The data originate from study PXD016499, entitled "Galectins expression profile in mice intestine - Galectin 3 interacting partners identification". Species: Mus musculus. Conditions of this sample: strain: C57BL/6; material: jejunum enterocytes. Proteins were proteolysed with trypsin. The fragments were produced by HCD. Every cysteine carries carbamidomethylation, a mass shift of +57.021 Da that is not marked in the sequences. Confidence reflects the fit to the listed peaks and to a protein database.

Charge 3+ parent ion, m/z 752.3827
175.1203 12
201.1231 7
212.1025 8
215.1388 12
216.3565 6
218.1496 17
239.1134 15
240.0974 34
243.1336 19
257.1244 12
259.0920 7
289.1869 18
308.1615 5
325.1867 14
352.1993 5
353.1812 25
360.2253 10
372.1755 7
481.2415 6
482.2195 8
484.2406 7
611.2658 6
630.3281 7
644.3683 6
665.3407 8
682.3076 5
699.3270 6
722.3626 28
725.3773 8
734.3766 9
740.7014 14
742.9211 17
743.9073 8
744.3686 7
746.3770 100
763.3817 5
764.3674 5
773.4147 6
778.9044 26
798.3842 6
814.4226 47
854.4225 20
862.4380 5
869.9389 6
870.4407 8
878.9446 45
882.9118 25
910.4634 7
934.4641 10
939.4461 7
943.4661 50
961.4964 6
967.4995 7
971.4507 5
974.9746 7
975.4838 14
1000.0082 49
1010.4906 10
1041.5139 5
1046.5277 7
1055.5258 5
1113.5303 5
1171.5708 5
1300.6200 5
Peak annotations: 218.15 -> y2 +AK; 289.19 -> y3 +A; 360.23 -> y4 +A; 644.37 -> y7 +GNL; 773.41 -> y8 +E; 665.34 -> y13²⁺; 722.36 -> y14²⁺ +N; 778.90 -> y15²⁺ +L; 814.42 -> y16²⁺ +A; 878.94 -> y17²⁺ +E; 943.47 -> y18²⁺ +E; 1000.01 -> y19²⁺ +L; 257.12 -> b2 +QQ; 699.33 -> b6; 201.12 -> y2-NH3; 869.94 -> y17-H2O²⁺; 934.46 -> y18-H2O²⁺; 1055.53 -> y20-NH3²⁺; 239.11 -> b2-H2O; 240.10 -> b2-NH3; 352.20 -> b3-H2O; 353.18 -> b3-NH3; 481.24 -> b4-H2O; 482.22 -> b4-NH3; 611.27 -> b5-NH3; 682.31 -> b6-NH3; 882.91 -> b16-H2O²⁺; 939.45 -> b17-H2O²⁺; 974.97 -> b18-H2O²⁺; 1010.49 -> b19-H2O²⁺; 746.38 -> precursor-H2O³⁺; 215.14 -> internal-LE-CO; 243.13 -> internal-LE; 259.09 -> internal-EE; 372.18 -> internal-LEE; 870.44 -> y17-H2O²⁺ isotope; 975.48 -> b18-H2O²⁺ isotope
What it could be:
#1 QQLEEALNAAREEEGNLAAAK (99%)
Modified residues: none
Formula: C93H155N29O36
Precursor error: +3.2 ppm
Share of listed intensity explained: 76%
Bonds covered: 12 of 20
Source protein: Cingulin (Cgn, A0A5F8MPT6)
Residues: 764-784
Organism: Mus musculus